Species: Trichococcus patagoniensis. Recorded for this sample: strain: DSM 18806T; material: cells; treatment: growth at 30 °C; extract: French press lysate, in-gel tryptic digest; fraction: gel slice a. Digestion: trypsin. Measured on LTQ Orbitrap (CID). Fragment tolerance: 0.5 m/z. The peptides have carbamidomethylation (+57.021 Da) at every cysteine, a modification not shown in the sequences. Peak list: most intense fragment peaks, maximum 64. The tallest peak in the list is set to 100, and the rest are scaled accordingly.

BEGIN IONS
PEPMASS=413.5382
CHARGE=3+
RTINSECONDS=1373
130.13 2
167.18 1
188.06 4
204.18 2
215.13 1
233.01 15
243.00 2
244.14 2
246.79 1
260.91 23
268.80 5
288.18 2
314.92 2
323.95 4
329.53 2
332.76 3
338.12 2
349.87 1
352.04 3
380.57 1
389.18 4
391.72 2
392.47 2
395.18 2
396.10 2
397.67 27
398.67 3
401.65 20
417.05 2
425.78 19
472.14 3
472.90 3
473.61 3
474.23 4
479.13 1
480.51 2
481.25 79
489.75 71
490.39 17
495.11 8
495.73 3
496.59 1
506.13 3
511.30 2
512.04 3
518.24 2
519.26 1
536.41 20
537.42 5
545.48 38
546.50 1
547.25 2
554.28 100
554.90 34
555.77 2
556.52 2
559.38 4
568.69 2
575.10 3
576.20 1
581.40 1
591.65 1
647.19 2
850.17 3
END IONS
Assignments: {"536.41": "y5", "268.80": "y5++", "332.76": "y6++ +Q", "425.78": "y7++ +W", "489.75": "y8++ +Q", "554.28": "y9++ +E", "260.91": "b2 +ME", "389.18": "b3 +Q", "575.10": "b4 +W", "130.13": "y1-NH3", "545.48": "y9-H2O++", "243.00": "b2-H2O", "233.01": "a2", "537.42": "y5 M+1", "576.20": "b4 M+1"}
Top candidate: MEQWQGFKGK
How sure: secure, 99%
Modified residues: none | Calculated mass: 1237.5914 Da | Share of listed intensity explained: 53% | Backbone bonds with an ion: 5 of 9 | Source protein: Formate acetyltransferase (C8U37_10827, A0A2T5IKY9) | Protein positions: 1-10 | Taxon: Trichococcus patagoniensis | Precursor neutral mass: 1237.593 Da | Stretches of unproven order: G6-K10